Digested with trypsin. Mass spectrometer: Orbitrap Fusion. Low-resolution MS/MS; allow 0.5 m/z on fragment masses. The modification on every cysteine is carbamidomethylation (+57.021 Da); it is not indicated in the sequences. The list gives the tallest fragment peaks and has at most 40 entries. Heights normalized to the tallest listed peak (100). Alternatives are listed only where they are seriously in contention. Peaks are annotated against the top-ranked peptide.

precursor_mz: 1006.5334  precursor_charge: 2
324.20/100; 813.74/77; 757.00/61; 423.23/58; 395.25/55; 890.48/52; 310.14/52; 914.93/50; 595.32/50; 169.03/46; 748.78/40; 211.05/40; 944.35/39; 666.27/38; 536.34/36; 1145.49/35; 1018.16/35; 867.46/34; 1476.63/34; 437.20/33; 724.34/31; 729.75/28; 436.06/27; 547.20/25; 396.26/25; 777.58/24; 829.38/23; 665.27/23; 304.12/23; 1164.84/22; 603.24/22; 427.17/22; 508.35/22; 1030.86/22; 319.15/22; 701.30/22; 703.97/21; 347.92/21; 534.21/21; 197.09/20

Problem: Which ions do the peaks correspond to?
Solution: a2 169.03, b2 197.09, b3 310.14, y3 319.15, a4 395.25, b4 423.23, a5 508.35, b5 536.34, y5 595.32, b6 665.27, y6 666.27, y13-H2O²⁺ 729.75, b8 or y8 867.46, y10 1145.49, y13 1476.63

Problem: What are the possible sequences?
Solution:
- VPLLIETTDYNSAYLATK	0.99

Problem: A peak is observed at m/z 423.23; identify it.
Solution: Assignment for m/z 423.23: b4, i.e. the first 4 residues (VPLL), charge 1+.

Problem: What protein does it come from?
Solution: Riboflavin biosynthesis protein RibBA (ribBA, Q10WC5), residues 384 to 401.

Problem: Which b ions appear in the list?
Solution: b2, b3, b4, b5 and b6.

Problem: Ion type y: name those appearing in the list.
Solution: y3, y5, y6, y10 and y13.